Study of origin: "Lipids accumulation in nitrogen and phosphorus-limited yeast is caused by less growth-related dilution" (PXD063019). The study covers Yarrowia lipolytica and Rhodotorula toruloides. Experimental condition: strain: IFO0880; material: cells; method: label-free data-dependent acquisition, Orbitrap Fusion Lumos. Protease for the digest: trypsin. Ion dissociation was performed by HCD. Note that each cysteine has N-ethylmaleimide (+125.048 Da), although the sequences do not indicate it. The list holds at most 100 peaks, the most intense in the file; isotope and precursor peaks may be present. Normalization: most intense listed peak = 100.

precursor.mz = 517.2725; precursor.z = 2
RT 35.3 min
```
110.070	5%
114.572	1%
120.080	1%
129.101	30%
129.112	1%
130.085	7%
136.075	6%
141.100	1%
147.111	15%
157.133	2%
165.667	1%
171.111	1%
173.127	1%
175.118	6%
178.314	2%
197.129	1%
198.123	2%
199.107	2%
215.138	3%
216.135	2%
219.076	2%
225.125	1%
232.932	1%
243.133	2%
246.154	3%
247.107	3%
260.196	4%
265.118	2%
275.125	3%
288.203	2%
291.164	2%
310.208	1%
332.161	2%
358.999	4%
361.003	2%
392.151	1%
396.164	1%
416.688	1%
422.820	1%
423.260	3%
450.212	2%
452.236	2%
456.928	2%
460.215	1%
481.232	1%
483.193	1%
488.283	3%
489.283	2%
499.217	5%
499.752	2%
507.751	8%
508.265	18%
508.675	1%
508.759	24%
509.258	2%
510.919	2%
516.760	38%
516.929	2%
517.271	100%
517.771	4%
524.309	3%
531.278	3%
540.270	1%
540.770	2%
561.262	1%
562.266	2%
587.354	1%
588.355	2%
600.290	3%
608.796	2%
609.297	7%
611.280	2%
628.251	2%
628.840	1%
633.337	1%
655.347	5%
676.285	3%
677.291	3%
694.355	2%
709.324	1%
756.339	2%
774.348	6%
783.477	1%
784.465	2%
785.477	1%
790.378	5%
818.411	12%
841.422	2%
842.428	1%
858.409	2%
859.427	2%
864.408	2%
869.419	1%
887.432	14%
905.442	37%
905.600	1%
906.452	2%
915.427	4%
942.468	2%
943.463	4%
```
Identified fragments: 129.101 y_1-H2O; 130.085 y_1-NH3; 136.075 immonium Y; 147.111 y_1; 198.123 b_2-H2O; 199.107 b_2-NH3; 216.135 b_2; 247.107 b_4-NH3²⁺; 260.196 y_2; 265.118 int(TY); 423.260 y_3; 483.193 int(SYMT); 508.265 precursor-H2O²⁺; 508.759 precursor-NH3²⁺; 509.258 precursor-NH3²⁺+i; 517.271 precursor²⁺; 517.771 precursor²⁺+i; 524.309 y_4; 611.280 b_5; 655.347 y_5; 756.339 b_6-H2O; 774.348 b_6; 818.411 y_6; 869.419 b_7-H2O; 887.432 b_7; 905.442 y_7; 906.452 y_7+i
Peptide: KSYMTYLK (confident, 99%)
Mods: none
Formula: C48H76N10O13S
Explained intensity: 61%
Bonds covered: 7 of 7
Residues whose order the peaks leave open: none